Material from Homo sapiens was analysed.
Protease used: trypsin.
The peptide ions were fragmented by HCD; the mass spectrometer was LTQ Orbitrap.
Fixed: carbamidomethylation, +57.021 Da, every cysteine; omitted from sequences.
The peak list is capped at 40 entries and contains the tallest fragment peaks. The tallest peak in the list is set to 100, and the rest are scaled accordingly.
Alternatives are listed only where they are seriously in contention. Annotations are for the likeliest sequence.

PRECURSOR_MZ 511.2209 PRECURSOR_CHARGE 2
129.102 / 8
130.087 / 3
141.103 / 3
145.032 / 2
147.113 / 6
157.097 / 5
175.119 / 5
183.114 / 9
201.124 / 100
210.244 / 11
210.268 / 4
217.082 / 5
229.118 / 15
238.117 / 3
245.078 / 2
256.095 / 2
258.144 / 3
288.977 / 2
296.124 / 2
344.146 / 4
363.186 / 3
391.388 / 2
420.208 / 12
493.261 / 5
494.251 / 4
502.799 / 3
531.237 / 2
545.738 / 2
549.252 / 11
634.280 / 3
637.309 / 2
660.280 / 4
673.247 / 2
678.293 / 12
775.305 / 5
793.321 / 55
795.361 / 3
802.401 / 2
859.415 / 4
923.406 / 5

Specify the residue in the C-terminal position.
Residue: lysine (K).

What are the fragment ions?
201.124 → a2
793.321 → y7
229.118 → b2
678.293 → y6
420.208 → y4
549.252 → y5
129.102 → y1-18
147.113 → y1
775.305 → y7-18
217.082 → int SE
660.280 → y6-18
344.146 → b3
363.186 → y3
258.144 → y2-18
130.087 → y1-17
245.078 → int DE
531.237 → y5-18

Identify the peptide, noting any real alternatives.
DLDEEGSEK
Match confidence: confident